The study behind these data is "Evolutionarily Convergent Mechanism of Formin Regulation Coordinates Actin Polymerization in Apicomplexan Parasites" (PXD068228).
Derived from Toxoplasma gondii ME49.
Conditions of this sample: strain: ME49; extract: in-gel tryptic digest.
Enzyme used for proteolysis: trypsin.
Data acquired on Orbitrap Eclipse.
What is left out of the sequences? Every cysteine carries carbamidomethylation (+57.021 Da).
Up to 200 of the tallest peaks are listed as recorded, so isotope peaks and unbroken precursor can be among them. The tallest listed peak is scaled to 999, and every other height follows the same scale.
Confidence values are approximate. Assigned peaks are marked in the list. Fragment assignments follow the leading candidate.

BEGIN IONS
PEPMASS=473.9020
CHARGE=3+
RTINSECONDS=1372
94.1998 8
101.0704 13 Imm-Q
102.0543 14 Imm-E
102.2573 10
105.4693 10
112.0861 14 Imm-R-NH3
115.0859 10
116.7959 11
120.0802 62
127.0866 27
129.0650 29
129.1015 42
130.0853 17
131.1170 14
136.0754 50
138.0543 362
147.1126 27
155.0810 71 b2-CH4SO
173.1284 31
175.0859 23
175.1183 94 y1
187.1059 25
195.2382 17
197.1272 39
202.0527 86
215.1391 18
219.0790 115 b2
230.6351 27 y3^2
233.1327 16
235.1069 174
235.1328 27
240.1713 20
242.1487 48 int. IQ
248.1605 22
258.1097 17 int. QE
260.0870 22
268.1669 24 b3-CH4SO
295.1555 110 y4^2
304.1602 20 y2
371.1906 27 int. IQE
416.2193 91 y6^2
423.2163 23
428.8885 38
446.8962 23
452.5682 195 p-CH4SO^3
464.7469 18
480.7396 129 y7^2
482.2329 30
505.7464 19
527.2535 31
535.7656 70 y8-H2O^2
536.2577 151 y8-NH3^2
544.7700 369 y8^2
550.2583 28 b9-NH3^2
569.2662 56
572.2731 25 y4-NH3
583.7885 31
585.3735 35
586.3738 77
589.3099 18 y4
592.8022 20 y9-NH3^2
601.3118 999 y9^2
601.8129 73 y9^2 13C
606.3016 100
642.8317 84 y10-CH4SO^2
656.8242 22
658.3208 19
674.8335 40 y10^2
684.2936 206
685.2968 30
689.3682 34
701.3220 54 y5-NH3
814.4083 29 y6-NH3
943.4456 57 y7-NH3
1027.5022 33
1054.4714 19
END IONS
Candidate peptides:
1) AM[Oxidation]IQEIEERER | 0.99
Mods: oxidation on M2
Mass error: +1.3 ppm
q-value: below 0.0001
From protein: Serine aminopeptidase S33 domain-containing protein (TGME49_286580, S8F5C0)
Position in protein: 795-805
Taxon: Toxoplasma gondii
Observed mass: 1418.684 Da